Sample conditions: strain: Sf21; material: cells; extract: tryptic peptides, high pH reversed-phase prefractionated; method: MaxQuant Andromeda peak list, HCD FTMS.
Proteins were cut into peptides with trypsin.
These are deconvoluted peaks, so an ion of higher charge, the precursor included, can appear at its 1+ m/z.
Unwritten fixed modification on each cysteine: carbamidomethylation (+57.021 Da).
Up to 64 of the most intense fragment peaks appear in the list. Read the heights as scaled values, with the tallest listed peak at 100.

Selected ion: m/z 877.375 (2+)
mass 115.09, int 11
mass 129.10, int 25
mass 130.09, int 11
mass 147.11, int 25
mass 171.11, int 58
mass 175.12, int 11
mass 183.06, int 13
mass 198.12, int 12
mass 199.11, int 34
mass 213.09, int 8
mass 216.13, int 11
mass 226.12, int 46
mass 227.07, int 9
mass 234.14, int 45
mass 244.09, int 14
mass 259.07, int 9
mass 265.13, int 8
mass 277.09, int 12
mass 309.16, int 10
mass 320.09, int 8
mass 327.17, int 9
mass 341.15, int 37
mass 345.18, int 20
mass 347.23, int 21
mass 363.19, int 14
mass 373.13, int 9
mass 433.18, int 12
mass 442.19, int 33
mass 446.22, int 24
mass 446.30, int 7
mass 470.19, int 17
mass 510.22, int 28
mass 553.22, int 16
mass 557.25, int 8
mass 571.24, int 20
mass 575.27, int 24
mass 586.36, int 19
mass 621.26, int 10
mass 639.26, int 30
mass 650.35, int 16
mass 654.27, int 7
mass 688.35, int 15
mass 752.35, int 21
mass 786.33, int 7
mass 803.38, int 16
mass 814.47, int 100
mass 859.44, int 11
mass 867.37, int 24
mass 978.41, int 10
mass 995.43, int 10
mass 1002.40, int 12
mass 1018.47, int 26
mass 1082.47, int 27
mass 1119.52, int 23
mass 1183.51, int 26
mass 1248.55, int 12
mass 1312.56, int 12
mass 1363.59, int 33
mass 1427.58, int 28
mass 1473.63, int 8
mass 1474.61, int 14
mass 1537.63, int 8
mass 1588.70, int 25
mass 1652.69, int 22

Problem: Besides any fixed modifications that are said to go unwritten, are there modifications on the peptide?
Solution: Yes, the peptide is modified: oxidation on M12.

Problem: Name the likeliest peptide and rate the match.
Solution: TPQDETSQDIEM[+15.9949]ESK - high

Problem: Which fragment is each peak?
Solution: {"147.11": "y1", "234.14": "y2", "363.19": "y3", "510.22": "y4", "639.26": "y5", "752.35": "y6", "867.37": "y7", "995.43": "y8", "1082.47": "y9", "1183.51": "y10", "1312.56": "y11", "1427.58": "y12", "1652.69": "y14", "199.11": "b2", "327.17": "b3", "442.19": "b4", "571.24": "b5", "1002.40": "b9", "129.10": "y1-H2O", "130.09": "y1-NH3", "216.13": "y2-H2O", "345.18": "y3-H2O", "446.22": "y4-CH4SO", "575.27": "y5-CH4SO", "621.26": "y5-H2O", "688.35": "y6-CH4SO", "803.38": "y7-CH4SO", "978.41": "y8-NH3", "1018.47": "y9-CH4SO", "1119.52": "y10-CH4SO", "1248.55": "y11-CH4SO", "1363.59": "y12-CH4SO", "1537.63": "y13-H2O", "1588.70": "y14-CH4SO", "309.16": "b3-H2O", "553.22": "b5-H2O", "654.27": "b6-H2O", "171.11": "a2", "198.12": "internal-PQ-CO", "226.12": "internal-PQ", "244.09": "internal-QD", "259.07": "internal-EM[+15.9949]-H2O", "277.09": "internal-EM[+15.9949]", "341.15": "internal-PQD", "373.13": "internal-QDE", "470.19": "internal-PQDE"}

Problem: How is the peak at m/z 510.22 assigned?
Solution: It is y4 at m/z 510.22: the last 4 residues (MESK), charge 1+.